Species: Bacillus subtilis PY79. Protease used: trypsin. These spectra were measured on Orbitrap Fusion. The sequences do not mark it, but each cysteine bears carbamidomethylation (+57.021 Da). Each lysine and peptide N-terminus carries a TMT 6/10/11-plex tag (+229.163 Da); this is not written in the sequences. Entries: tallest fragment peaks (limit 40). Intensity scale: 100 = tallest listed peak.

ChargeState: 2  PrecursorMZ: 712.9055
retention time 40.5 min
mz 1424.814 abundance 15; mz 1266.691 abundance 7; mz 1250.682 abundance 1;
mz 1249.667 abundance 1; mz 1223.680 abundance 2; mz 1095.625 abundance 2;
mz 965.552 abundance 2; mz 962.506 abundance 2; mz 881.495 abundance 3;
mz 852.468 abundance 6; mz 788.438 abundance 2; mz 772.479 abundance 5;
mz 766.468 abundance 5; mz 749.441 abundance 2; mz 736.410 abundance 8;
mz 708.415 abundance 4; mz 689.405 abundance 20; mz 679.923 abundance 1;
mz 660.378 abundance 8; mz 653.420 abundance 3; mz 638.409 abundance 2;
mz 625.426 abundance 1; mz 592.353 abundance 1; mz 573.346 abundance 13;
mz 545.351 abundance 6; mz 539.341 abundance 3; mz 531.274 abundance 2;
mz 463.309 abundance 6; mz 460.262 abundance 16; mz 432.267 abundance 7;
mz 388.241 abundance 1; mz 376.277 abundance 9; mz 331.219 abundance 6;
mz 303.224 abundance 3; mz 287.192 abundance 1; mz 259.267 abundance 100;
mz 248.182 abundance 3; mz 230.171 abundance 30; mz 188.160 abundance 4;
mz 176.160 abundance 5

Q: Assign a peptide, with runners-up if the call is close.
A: {"TELYPESK": "99%"}

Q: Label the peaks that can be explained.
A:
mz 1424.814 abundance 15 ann p; mz 1266.691 abundance 7 ann n/a; mz 1250.682 abundance 1 ann n/a;
mz 1249.667 abundance 1 ann n/a; mz 1223.680 abundance 2 ann n/a; mz 1095.625 abundance 2 ann n/a;
mz 965.552 abundance 2 ann y6; mz 962.506 abundance 2 ann b6; mz 881.495 abundance 3 ann n/a;
mz 852.468 abundance 6 ann y5; mz 788.438 abundance 2 ann n/a; mz 772.479 abundance 5 ann n/a;
mz 766.468 abundance 5 ann n/a; mz 749.441 abundance 2 ann n/a; mz 736.410 abundance 8 ann b4;
mz 708.415 abundance 4 ann a4; mz 689.405 abundance 20 ann y4; mz 679.923 abundance 1 ann n/a;
mz 660.378 abundance 8 ann n/a; mz 653.420 abundance 3 ann n/a; mz 638.409 abundance 2 ann n/a;
mz 625.426 abundance 1 ann n/a; mz 592.353 abundance 1 ann y3; mz 573.346 abundance 13 ann b3;
mz 545.351 abundance 6 ann a3; mz 539.341 abundance 3 ann n/a; mz 531.274 abundance 2 ann n/a;
mz 463.309 abundance 6 ann y2; mz 460.262 abundance 16 ann b2; mz 432.267 abundance 7 ann a2;
mz 388.241 abundance 1 ann n/a; mz 376.277 abundance 9 ann y1; mz 331.219 abundance 6 ann b1;
mz 303.224 abundance 3 ann a1; mz 287.192 abundance 1 ann n/a; mz 259.267 abundance 100 ann n/a;
mz 248.182 abundance 3 ann n/a; mz 230.171 abundance 30 ann cleaved tag; mz 188.160 abundance 4 ann n/a;
mz 176.160 abundance 5 ann n/a

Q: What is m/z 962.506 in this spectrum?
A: The signal at m/z 962.506 corresponds to b6, namely the first 6 residues (TELYPE), charge 1+.

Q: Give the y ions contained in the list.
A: y1, y2, y3, y4, y5 and y6.